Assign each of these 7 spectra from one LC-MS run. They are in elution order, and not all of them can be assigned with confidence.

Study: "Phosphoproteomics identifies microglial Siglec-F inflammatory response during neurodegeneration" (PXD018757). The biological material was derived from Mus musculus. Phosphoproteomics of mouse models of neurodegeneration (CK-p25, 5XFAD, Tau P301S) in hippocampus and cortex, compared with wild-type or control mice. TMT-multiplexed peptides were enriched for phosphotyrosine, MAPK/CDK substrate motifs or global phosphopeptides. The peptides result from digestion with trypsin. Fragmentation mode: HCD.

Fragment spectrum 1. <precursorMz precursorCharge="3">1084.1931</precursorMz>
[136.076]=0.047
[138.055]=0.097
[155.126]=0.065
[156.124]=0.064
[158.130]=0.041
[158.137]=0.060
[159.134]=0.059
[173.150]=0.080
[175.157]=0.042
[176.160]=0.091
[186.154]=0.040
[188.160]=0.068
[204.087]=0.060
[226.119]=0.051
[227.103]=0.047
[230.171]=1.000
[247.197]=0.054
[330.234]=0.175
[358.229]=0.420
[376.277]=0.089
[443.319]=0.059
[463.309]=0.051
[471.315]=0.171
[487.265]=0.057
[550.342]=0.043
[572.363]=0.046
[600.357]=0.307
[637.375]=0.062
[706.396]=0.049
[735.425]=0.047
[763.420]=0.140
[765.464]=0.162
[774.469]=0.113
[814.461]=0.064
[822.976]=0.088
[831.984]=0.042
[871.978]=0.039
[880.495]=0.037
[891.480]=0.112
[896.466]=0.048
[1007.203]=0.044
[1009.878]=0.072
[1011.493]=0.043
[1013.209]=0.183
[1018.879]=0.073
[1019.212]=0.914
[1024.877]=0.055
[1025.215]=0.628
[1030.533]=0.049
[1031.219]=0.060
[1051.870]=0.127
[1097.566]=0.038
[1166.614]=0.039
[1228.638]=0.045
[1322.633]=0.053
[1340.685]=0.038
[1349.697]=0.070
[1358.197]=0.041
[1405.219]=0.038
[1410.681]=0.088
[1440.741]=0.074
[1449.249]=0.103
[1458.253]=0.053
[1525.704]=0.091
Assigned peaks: 376.277 is y1+ +K(+229.16), 463.309 is y2+ +S, 550.342 is y3+ +S, 637.375 is y4+ +S, 358.229 is b1+ +(+229.16)-Q, 471.315 is b2+ +L, 600.357 is b3+ +E, 763.420 is b4+ +Y, 891.480 is b5+ +Q, 1166.614 is b7+ +QF, 1410.681 is b9+ +ED, 1525.704 is b10+ +D, 706.396 is y5-H3PO4+, 330.234 is a1+, 443.319 is a2+, 572.363 is a3+, 735.425 is a4+, 136.076 is immonium Y, 230.171 is tag ion
Peptide: (+229.16)-QLEYQQFEDDK(+229.16)LS(+79.97)QRS(+79.97)SSSK(+229.16) (probable, 90%); (+229.16)-QLEYQQFEDDK(+229.16)LS(+79.97)QRSS(+79.97)SSK(+229.16) (unlikely, 10%)
Too few site-determining ions to place the modification firmly.
Theoretical neutral mass: 3249.5565 Da
Precursor mass error: +0.3 ppm

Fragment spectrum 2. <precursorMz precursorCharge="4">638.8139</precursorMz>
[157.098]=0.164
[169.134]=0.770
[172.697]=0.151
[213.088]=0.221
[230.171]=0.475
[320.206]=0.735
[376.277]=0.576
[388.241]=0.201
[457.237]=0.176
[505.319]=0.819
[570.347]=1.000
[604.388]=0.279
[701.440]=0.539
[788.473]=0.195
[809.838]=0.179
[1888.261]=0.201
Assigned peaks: 376.277 is y1+ +K(+229.16), 505.319 is y2+ +E, 604.388 is y3+ +V, 701.440 is y4+ +P, 788.473 is y5+ +S, 388.241 is b2+ +(+229.16)-AS, 570.347 is b4-H3PO4+, 213.088 is int. PD, 230.171 is tag ion
Peptide: (+229.16)-ASLS(+79.97)PMDEPVPDSESPVEK(+229.16) (probable, 90%)
Theoretical neutral mass: 2551.2170 Da
Precursor mass error: +3.7 ppm
Taxon: Mus musculus

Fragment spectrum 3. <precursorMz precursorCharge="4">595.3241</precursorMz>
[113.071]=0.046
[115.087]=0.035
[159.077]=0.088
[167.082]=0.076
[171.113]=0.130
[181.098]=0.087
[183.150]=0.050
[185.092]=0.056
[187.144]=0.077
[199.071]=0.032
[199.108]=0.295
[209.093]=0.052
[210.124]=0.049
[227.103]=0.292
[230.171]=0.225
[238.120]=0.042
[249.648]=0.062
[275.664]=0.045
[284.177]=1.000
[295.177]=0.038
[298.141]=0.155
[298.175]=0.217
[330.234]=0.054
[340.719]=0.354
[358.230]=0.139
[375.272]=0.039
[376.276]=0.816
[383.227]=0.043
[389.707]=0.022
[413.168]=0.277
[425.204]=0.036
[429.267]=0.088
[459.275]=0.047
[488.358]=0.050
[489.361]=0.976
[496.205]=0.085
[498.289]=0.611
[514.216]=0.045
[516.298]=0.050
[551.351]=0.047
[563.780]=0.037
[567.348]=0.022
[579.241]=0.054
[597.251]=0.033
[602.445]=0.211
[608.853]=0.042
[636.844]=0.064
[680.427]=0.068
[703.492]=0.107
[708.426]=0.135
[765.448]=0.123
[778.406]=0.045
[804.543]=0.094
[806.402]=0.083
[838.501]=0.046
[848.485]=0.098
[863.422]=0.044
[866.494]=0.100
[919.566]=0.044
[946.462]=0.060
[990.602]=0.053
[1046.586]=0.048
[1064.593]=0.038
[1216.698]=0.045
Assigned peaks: 376.276 is y1+ +K(+229.16), 489.361 is y2+ +L, 602.445 is y3+ +L, 703.492 is y4+ +T, 804.543 is y5+ +T, 919.566 is y6+ +D, 990.602 is y7+ +A, 1216.698 is y9+ +PE, 608.853 is y9++, 358.230 is b1+ +(+229.16)-Q, 429.267 is b2+ +A, 806.402 is b5+ +S(+79.97)PL, 863.422 is b6+ +G, 498.289 is b3-H3PO4+, 579.241 is b3-NH3+, 708.426 is b5-H3PO4+, 765.448 is b6-H3PO4+, 866.494 is b7-H3PO4+, 946.462 is b7-H2O+, 1064.593 is b9-H3PO4+, 330.234 is a1+, 778.406 is a5+, 159.077 is int. GT, 171.113 is int. LG, 181.098 is int. TP-H2O, 199.108 is int. TP, 209.093 is int. PE-H2O, 227.103 is int. PE, 298.141 is int. PEA, 413.168 is int. PEAD, 425.204 is int. PTPE, 514.216 is int. PEADT, 230.171 is tag ion
Peptide: (+229.16)-QAS(+79.97)PLGTPTPEADTTLLK(+229.16) (confident, 99%)
Theoretical neutral mass: 2377.2548 Da
Precursor mass error: +5.3 ppm
Taxon: Mus musculus

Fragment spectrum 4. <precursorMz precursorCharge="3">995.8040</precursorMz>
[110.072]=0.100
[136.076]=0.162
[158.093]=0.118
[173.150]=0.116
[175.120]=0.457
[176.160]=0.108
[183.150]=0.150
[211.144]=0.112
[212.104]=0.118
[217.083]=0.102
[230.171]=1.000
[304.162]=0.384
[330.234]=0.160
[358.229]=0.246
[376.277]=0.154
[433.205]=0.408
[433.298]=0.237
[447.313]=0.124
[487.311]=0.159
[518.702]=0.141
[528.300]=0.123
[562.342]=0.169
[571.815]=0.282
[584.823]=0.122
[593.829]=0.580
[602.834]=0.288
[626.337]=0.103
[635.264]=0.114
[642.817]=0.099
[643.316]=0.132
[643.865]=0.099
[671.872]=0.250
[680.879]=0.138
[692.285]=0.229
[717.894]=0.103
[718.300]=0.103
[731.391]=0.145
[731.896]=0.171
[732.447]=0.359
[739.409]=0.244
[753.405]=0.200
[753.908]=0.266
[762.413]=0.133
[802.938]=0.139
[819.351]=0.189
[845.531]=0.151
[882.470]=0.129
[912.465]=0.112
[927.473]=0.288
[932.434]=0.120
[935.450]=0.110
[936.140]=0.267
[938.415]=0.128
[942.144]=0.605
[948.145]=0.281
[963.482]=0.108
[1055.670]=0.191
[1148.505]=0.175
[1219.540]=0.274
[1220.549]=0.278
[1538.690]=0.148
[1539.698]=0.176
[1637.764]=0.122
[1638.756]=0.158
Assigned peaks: 175.120 is y1+ +R, 304.162 is y2+ +E, 433.205 is y3+ +E, 635.264 is y5+ +SD, 358.229 is b1+ +(+229.16)-Q, 642.817 is b7++, 158.093 is y1-NH3+, 718.300 is y6-CH4SO+, 819.351 is y7-CH4SO+, 932.434 is y8-CH4SO+, 1148.505 is y10-CH4SO+, 1219.540 is y11-CH4SO+, 1538.690 is y14-CH4SO+, 1637.764 is y15-CH4SO+, 528.300 is b3-H3PO4+, 593.829 is b7-H3PO4++, 671.872 is b9-H3PO4++, 753.405 is b10-H3PO4++, 802.938 is b11-H3PO4++, 330.234 is a1+, 136.076 is immonium Y, 230.171 is tag ion, 643.316 is b7++ isotope, 753.908 is b10-H3PO4++ isotope, 1220.549 is y11-CH4SO+ isotope, 1539.698 is y14-CH4SO+ isotope, 1638.756 is y15-CH4SO+ isotope
Peptide: (+229.16)-QTS(+79.97)K(+229.16)GEDVGYVASEITM(+15.99)SDEER (possible, 55%); (+229.16)-QT(+79.97)SK(+229.16)GEDVGYVASEITM(+15.99)SDEER (unlikely, 30%)
Too few site-determining ions to place the modification firmly.
Taxon: Mus musculus

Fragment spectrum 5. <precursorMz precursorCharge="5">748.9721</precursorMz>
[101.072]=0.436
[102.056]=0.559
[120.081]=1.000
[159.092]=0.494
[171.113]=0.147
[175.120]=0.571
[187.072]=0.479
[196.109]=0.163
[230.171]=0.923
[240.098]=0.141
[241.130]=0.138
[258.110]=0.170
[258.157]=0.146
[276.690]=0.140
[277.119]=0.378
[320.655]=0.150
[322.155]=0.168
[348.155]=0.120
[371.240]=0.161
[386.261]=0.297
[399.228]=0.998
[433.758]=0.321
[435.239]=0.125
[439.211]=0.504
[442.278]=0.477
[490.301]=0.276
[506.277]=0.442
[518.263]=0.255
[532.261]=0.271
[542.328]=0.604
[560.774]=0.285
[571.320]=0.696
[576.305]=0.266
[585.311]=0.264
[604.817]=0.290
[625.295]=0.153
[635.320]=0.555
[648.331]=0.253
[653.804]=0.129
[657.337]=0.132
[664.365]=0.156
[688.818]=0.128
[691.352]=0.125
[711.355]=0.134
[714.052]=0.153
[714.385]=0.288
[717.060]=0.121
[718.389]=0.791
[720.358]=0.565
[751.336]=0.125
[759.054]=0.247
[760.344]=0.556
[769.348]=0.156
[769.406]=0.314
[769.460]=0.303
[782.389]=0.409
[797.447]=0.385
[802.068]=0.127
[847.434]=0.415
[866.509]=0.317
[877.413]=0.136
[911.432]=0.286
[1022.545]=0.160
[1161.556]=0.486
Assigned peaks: 175.120 is y1+ +R, 322.155 is y2+ +M(+15.99), 435.239 is y3+ +L, 506.277 is y4+ +A, 635.320 is y5+ +E, 782.389 is y6+ +F, 911.432 is y7+ +E, 320.655 is b3++ +(+229.16)-SRS(+79.97), 532.261 is b8++, 560.774 is b9++ +G, 625.295 is b10++ +E, 653.804 is b11++ +G, 769.348 is b14++ +SGS, 759.054 is b18+++, 258.157 is y2-CH4SO+, 371.240 is y3-CH4SO+, 442.278 is y4-CH4SO+, 571.320 is y5-CH4SO+, 718.389 is y6-CH4SO+, 847.434 is y7-CH4SO+, 1161.556 is y10-CH4SO+, 542.328 is b3-H3PO4+, 797.447 is b6-H3PO4+, 877.413 is b6-H2O+, 399.228 is b6-H3PO4++, 439.211 is b6-H2O++, 576.305 is b10-H3PO4++, 604.817 is b11-H3PO4++, 648.331 is b12-H3PO4++, 720.358 is b14-H3PO4++, 760.344 is b14-H2O++, 171.113 is int. IG, 187.072 is int. GE, 240.098 is int. EQ-H2O, 258.110 is int. EQ, 277.119 is int. EF, 348.155 is int. FEA, 769.460 is int. PK(+229.16)WQ, 866.509 is int. PPK(+229.16)WQ, 101.072 is immonium Q, 102.056 is immonium E, 120.081 is immonium F, 159.092 is immonium W, 230.171 is tag ion
Peptide: (+229.16)-SRS(+79.97)PGTPAGEGSGSPPK(+229.16)WQIGEQEFEALM(+15.99)R (likely, 75%); (+229.16)-S(+79.97)RSPGTPAGEGSGSPPK(+229.16)WQIGEQEFEALM(+15.99)R (unlikely, 20%); (+229.16)-SRSPGT(+79.97)PAGEGSGSPPK(+229.16)WQIGEQEFEALM(+15.99)R (unlikely, 5%)
Too few site-determining ions to place the modification firmly.
Taxon: Mus musculus

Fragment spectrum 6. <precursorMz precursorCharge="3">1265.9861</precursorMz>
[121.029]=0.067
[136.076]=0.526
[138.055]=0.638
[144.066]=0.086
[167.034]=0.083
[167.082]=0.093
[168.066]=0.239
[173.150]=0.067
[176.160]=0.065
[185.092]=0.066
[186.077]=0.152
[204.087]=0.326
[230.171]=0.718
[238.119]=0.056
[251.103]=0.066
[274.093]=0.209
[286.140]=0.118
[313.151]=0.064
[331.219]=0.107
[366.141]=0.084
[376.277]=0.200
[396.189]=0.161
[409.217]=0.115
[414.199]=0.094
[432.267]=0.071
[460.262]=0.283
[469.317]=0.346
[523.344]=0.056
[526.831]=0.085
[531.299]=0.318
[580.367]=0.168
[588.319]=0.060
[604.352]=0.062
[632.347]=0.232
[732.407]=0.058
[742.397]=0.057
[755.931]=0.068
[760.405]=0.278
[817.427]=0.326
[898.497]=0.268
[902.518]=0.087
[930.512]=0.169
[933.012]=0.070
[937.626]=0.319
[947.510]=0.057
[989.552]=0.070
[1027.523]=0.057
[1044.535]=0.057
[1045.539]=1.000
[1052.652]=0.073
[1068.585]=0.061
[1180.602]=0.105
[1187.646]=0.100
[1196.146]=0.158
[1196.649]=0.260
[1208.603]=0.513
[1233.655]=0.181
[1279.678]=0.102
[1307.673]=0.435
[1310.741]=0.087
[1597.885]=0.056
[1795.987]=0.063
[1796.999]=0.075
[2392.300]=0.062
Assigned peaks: 376.277 is y1+ +K(+229.16), 523.344 is y2+ +F, 580.367 is y3+ +G, 937.626 is y4+ +K(+229.16), 469.317 is y4++, 1052.652 is y5+ +D, 526.831 is y5++, 1310.741 is y7+ +EE, 755.931 is y9++ +SL, 1597.885 is y10+ +S, 1795.987 is y12+ +PT, 898.497 is y12++, 331.219 is b1+ +(+229.16)-T, 460.262 is b2+ +E, 531.299 is b3+ +A, 632.347 is b4+ +T, 760.405 is b5+ +Q, 817.427 is b6+ +G, 930.512 is b7+ +L, 1045.539 is b8+ +D, 1208.603 is b9+ +Y, 1307.673 is b10+ +V, 933.012 is y13-H3PO4++, 989.552 is y14-H3PO4++, 1068.585 is y16-H3PO4++, 1196.146 is y19-H3PO4++, 742.397 is b5-H2O+, 1027.523 is b8-H2O+, 432.267 is a2+, 604.352 is a4+, 732.407 is a5+, 902.518 is a7+, 1180.602 is a9+, 1279.678 is a10+, 167.082 is int. PS-H2O, 185.092 is int. PS, 286.140 is int. GLD, 313.151 is int. PSAG, 414.199 is int. QGLD, 136.076 is immonium Y, 230.171 is tag ion, 1196.649 is y19-H3PO4++ isotope, 1796.999 is y12+ isotope
Peptide: (+229.16)-TEATQGLDYVPSAGTIS(+79.97)PTSSLEEDK(+229.16)GFK(+229.16) (confident, 98%)
Theoretical neutral mass: 3794.9112 Da
Precursor mass error: +6.7 ppm
Taxon: Mus musculus

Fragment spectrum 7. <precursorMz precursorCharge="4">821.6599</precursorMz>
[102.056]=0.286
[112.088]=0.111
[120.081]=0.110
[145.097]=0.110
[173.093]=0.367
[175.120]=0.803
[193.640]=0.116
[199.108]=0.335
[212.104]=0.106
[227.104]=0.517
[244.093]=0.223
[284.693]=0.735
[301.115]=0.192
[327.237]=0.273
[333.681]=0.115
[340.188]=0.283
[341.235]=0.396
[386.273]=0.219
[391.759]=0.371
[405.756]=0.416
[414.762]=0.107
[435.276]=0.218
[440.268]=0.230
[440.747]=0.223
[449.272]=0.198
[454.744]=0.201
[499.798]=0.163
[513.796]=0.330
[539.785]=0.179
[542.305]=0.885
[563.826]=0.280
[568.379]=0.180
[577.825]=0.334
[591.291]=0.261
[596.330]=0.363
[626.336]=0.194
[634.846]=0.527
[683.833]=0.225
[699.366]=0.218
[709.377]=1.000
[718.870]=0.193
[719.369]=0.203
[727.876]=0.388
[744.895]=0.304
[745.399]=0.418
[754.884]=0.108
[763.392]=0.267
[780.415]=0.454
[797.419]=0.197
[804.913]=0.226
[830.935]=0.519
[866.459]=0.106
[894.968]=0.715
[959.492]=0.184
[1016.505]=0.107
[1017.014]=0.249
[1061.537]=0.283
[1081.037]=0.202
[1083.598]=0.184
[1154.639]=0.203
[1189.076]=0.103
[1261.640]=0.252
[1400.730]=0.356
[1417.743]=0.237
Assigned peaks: 175.120 is y1+ +R, 539.785 is y9++, 596.330 is y10++ +L, 1417.743 is y12+ +PE, 709.377 is y12++, 744.895 is y13++ +A, 780.415 is y14++ +A, 830.935 is y15++ +T, 866.459 is y16++ +A, 894.968 is y17++ +G, 959.492 is y18++ +E, 1016.505 is y19++ +N, 386.273 is b1+ +(+229.16)-R, 193.640 is b1++, 333.681 is b3++ +LS(+79.97), 454.744 is b5++ +LE, 591.291 is b8++ +SEG, 683.833 is b10++ +AN, 1061.537 is y9-NH3+, 1400.730 is y12-NH3+, 568.379 is b3-H3PO4+, 284.693 is b3-H3PO4++, 341.235 is b4-H3PO4++, 405.756 is b5-H3PO4++, 449.272 is b6-H3PO4++, 513.796 is b7-H3PO4++, 1083.598 is b8-H3PO4+, 542.305 is b8-H3PO4++, 1154.639 is b9-H3PO4+, 577.825 is b9-H3PO4++, 634.846 is b10-H3PO4++, 699.366 is b11-H3PO4++, 727.876 is b12-H3PO4++, 763.392 is b13-H3PO4++, 145.097 is int. AT-CO, 173.093 is int. AT, 199.108 is int. PE-CO, 227.104 is int. PE, 244.093 is int. NE, 301.115 is int. NEG, 340.188 is int. PEL, 102.056 is immonium E, 112.088 is immonium R-NH3, 120.081 is immonium F, 745.399 is y13++ isotope, 1017.014 is y19++ isotope
Peptide: (+229.16)-RLS(+79.97)LESEGANEGATAAPELSALEEAFRR (confident, 99%)
Theoretical neutral mass: 3282.6085 Da
Precursor mass error: +0.6 ppm
Taxon: Mus musculus